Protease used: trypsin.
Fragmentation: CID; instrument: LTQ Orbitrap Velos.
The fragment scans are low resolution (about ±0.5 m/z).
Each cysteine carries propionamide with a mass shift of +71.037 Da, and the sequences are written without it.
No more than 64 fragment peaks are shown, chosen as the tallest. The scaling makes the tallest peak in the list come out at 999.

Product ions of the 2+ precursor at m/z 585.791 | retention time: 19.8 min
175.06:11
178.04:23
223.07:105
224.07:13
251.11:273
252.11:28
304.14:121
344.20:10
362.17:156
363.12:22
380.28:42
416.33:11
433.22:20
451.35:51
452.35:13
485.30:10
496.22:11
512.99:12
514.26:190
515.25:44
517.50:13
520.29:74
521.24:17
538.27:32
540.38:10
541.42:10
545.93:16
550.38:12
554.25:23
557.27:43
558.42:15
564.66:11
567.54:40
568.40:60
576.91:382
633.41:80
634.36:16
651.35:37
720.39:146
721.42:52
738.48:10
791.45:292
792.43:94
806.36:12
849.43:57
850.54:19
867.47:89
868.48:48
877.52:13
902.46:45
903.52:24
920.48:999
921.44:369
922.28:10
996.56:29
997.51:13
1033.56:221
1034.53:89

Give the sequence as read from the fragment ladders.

Precursor m/z = 585.791, charge = 2+, neutral mass = 1169.567 Da.

For the y series, read from the C-terminus and start from water plus a proton (19.018):
y2 304.14: +285.12 = possibly E + R, or V + W (order not shown)
y 720.39: +416.25 = a gap, left open
y 791.45: +71.06 = A
y 920.48: +129.03 = E
y 1033.56: +113.08 = L/I
Intact peptide (MH+) less the final y ion: 137.01 = H

The b series is read from the N-terminus and starts from a proton (1.007):
b2 251.11: +250.10 = possibly H + L/I, or S + Y (order not shown)
b3 380.28: +129.17 = E
b4 451.35: +71.07 = A
b5 538.27: +86.92 = S
b6 651.35: +113.08 = L/I
b8 867.47: +216.12 = possibly D + T, or E + S (order not shown)
b9 996.56: +129.09 = E
MH+ minus water minus the last b ion: 156.00 = R

Sequence with mass gaps: HLEASL[216.12]ER. I and L are not distinguished.

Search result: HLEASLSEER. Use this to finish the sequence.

The gap of 216.12 is SE, calculated 216.075.
Its calculated mass is 1169.568 Da, and the precursor gives 1169.567.

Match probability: 99%
Fragment matches:
223.07  a2
251.11  b2
304.14  y2
362.17  b3-H2O
363.12  b3-H2O iso1
380.28  b3
451.35  b4
452.35  b4 iso1
538.27  b5
576.91  prec-H2O++
651.35  b6
720.39  y6
791.45  y7
792.43  y7 iso1
849.43  b8-H2O
850.54  b8-H2O iso1
867.47  b8
868.48  b8 iso1
902.46  y8-H2O
920.48  y8
921.44  y8 iso1
996.56  b9
997.51  b9 iso1
1033.56  y9
1034.53  y9 iso1